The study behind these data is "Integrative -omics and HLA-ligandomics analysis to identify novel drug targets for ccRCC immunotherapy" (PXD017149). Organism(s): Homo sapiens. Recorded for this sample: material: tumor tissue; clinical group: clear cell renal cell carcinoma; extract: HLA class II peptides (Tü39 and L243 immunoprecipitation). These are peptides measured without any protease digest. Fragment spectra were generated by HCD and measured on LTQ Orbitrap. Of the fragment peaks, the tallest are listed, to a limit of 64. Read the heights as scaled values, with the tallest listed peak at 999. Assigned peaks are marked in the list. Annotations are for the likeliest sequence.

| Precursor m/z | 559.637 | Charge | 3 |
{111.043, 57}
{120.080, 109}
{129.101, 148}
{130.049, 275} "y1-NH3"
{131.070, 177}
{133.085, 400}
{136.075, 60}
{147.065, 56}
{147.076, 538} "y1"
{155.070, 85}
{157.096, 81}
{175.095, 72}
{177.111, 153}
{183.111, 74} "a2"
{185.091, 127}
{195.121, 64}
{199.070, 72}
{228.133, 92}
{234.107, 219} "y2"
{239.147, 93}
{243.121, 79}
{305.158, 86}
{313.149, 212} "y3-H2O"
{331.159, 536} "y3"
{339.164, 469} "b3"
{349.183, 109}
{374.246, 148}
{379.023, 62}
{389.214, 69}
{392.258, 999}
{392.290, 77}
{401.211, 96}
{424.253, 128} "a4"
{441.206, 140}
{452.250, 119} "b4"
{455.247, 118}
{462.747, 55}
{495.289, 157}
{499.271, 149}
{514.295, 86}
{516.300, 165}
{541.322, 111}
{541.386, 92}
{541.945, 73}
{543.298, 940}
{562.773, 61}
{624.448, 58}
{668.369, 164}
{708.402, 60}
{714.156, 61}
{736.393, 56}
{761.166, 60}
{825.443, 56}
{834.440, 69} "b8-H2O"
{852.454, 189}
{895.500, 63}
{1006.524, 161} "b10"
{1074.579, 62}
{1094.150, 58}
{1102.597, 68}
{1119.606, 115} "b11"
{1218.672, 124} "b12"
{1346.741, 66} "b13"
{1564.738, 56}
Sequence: [Gln->pyro-Glu]-QVQLQQSGPGLVKPSQ
Confidence in the match: confident, 99%
Theoretical neutral mass: 1675.8893 Da | Share of listed intensity explained: 32% | Backbone bonds with an ion: 8 of 15 | From protein: Immunoglobulin heavy variable 6-1 (IGHV6-1, A0A0B4J1U7) | Organism: Homo sapiens | Measured neutral mass: 1675.889 Da